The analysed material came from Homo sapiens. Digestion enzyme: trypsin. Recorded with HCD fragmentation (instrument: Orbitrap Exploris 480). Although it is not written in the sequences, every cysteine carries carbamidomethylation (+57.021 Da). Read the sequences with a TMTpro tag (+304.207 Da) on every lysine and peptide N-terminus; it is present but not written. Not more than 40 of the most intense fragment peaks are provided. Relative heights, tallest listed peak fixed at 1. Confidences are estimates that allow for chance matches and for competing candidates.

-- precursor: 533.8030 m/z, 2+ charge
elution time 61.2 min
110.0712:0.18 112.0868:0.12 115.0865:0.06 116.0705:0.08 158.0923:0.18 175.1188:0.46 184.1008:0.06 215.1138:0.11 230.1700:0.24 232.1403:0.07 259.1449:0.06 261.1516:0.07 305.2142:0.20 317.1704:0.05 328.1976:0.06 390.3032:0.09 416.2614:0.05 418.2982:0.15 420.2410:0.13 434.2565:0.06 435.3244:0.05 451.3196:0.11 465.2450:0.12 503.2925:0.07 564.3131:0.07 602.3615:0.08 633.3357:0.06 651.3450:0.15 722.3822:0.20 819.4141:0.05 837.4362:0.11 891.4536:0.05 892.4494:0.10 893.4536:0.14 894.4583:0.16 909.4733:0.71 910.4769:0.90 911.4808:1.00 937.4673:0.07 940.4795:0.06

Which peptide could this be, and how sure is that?
CVSALGR
Confidence: 99%

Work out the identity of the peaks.
112.0868 (immonium R-NH3); 158.0923 (y1-NH3+); 175.1188 (y1+); 215.1138 (y2-NH3+); 232.1403 (y2+); 305.2142 (whole tag); 328.1976 (y3-NH3+); 416.2614 (y4+); 465.2450 (b1+); 503.2925 (y5+); 564.3131 (b2+); 602.3615 (y6+); 633.3357 (b3-H2O+); 651.3450 (b3+); 722.3822 (b4+)

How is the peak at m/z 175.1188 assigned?
The ion y1+ accounts for m/z 175.1188: the last residue (R), charge 1+.